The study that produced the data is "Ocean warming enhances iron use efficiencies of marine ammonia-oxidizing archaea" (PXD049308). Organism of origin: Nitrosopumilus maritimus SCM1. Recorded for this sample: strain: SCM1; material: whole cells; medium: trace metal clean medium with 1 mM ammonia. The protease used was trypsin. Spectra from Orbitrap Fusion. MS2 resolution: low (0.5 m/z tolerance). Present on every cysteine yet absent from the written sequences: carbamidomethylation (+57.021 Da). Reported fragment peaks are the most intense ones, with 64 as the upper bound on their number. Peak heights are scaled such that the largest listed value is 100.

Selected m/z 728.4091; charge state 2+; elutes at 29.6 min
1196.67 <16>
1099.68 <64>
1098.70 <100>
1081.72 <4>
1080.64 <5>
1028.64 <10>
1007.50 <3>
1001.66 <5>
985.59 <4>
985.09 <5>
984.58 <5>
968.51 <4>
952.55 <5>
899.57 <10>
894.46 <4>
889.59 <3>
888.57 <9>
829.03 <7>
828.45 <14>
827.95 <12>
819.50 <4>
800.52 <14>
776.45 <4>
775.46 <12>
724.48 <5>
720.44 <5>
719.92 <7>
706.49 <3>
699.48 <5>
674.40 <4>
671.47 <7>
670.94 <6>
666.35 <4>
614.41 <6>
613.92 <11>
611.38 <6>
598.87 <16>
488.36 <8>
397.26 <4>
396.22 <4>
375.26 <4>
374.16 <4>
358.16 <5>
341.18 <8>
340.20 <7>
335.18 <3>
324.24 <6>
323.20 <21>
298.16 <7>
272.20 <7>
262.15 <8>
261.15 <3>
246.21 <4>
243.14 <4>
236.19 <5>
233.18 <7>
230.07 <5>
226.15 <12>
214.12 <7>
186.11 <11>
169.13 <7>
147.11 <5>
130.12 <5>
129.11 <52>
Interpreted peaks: y1 +K at 147.11 | y2 +D at 262.15 | y3 +L at 375.26 | y4 +L at 488.36 | y6 +AD at 674.40 | y7 +T at 775.46 | y8 +L at 888.57 | y9 +L at 1001.66 | y10 +P at 1098.70 | y11++ +K at 613.92 | y12++ +N at 670.94 | b2 +DN at 230.07 | b9 at 968.51 | y1-H2O at 129.11 | y9-NH3 at 984.58 | y10-H2O at 1080.64 | b3-H2O at 340.20 | b3-NH3 at 341.18 | y7 iso1 at 776.45 | y8 iso1 at 889.59 | y10 iso1 at 1099.68
Best candidate: DNKPLLTADLLDK (99%)
Chemical formula: C64H110N16O22 | Mass error: +3.8 ppm | Cleavages seen: 11 of 12 | Source protein: DNA-directed RNA polymerase subunit beta (Nmar_0347, A9A459) | Species: Nitrosopumilus maritimus